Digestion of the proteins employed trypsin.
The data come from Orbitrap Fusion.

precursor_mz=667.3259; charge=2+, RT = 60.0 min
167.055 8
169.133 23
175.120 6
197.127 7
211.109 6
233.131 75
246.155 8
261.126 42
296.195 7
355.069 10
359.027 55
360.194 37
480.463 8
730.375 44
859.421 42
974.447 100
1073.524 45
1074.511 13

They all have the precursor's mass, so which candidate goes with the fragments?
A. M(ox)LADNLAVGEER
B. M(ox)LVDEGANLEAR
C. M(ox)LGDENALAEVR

Chosen: B (M(ox)LVDEGANLEAR).

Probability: 99%
Assignments:
175.12,y1
197.13,b2-CH4SO
233.13,a2
246.16,y2
261.13,b2
296.20,b3-CH4SO
360.19,b3
730.38,y7
859.42,y8
974.45,y9
1073.52,y10